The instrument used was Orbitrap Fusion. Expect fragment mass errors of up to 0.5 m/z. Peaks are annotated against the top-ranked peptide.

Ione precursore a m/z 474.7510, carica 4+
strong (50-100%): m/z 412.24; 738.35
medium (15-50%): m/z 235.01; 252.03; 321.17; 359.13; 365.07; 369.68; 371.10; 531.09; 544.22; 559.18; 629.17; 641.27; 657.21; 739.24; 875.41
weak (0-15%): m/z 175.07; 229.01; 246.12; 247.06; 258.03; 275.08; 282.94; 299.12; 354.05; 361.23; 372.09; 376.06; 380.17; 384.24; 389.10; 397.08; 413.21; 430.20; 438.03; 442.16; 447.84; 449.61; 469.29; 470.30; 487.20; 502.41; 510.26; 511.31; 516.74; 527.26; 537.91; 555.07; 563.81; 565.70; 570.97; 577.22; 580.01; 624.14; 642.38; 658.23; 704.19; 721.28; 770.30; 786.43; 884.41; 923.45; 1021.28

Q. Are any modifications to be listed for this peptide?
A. Yes. The peptide carries the following: a TMT 6/10/11-plex tag on the N-terminus and phosphorylation on S1.

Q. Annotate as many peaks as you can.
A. y1 (175.07) | y2 (246.12) | y3 (359.13) | y4 (487.20) | y5 (544.22) | y6 (641.27) | y6++ (321.17) | y7 (738.35) | y7++ (369.68) | y8 (875.41) | y10++ (563.81) | b1 (397.08) | b2 (510.26) | b3 (657.21) | b4 (770.30) | b5 (884.41) | b6 (1021.28) | y2-NH3 (229.01) | y4-H2O (469.29) | y5-NH3 (527.26) | y7-NH3 (721.28) | b2-H3PO4 (412.24) | b3-H3PO4 (559.18) | b5-H3PO4 (786.43) | b6-H3PO4 (923.45) | a3 (629.17) | y8++ or b10-H3PO4+++ (438.03) | b2-H3PO4 13C (413.21) | y6 13C (642.38) | b3 13C (658.23) | y7 13C (739.24)

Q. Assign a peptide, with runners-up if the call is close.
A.
1. [TMT6plex]-S[Phospho]LFINHHPPGQIAR - high

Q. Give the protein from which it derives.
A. Cyclin-Y (CCNY, Q8ND76), residues 83 to 96.